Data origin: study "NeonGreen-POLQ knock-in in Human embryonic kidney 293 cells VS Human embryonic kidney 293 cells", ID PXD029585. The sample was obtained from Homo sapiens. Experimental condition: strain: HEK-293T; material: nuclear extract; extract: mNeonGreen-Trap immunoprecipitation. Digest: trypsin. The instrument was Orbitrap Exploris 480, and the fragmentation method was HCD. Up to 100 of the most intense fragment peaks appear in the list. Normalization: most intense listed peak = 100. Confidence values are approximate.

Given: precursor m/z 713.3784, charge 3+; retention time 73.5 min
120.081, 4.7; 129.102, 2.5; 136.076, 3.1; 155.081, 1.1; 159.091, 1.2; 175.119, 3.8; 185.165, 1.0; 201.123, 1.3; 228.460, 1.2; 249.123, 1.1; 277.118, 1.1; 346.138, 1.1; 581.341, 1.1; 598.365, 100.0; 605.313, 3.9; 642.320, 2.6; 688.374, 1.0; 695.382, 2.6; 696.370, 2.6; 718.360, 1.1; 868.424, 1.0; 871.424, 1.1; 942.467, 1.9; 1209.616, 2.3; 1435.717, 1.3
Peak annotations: [(120.081, "F immonium"), (175.119, "y1"), (249.123, "a2"), (277.118, "b2"), (346.138, "b3-H2O"), (605.313, "y11^2"), (718.360, "y13^2"), (871.424, "y7"), (942.467, "y8"), (1209.616, "y11"), (1435.717, "y13")]
Matches: {"FESILIPEPGIATEELHSR": "90%"}
Modified residues: none | Precursor mass error: +3.7 ppm | Intensity explained: 16% | Bonds covered: 6 of 18 | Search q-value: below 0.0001 | Species: Homo sapiens | Stretches of unproven order: F1-E2, S3-I6, P7-E8, P9-I11, T13-S18